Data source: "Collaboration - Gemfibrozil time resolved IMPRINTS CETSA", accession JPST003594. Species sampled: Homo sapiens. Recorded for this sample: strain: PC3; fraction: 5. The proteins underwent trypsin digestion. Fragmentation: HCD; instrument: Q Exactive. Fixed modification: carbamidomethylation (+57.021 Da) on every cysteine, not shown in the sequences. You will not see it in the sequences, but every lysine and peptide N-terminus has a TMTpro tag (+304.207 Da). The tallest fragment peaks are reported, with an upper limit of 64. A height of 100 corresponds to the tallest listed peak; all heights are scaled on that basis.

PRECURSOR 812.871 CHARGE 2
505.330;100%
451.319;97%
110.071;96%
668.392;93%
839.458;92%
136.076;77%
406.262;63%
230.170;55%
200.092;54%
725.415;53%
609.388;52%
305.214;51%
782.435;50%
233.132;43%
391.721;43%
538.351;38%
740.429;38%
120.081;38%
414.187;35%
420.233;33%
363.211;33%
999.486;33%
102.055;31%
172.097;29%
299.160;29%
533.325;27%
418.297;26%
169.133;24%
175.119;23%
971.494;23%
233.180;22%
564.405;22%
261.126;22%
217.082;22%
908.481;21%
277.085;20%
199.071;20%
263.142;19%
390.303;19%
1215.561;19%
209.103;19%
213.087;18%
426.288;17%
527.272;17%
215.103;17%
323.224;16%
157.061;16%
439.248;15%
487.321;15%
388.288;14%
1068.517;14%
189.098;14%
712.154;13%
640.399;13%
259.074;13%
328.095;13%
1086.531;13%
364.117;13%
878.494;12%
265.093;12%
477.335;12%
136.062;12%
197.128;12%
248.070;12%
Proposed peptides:
1. TVYGGGCSEM(+15.99)LM	99%
Mods: oxidation on M10; Calculated mass: 1623.7267 Da; Matched intensity: 38%; Cleavages seen: 9 of 11; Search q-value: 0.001; Protein match: T-complex protein 1 subunit beta (CCT2, P78371); Position in protein: 406-417; Species: Homo sapiens; Cleavage: one end was not made by the enzyme
Ion assignments:
Imm-E	102.06
Imm-Y	136.08
y2+	263.14
cleaved tag	305.21
internal-SEM(+15.99)	364.12
b1+	406.26
a2+	477.34
b2-H2O+	487.32
b2+	505.33
a3+	640.40
b3+	668.39
b4+	725.42
b5+	782.44
b6+	839.46
a7+	971.49
b7+	999.49
b8-H2O+	1068.52
b9+	1215.56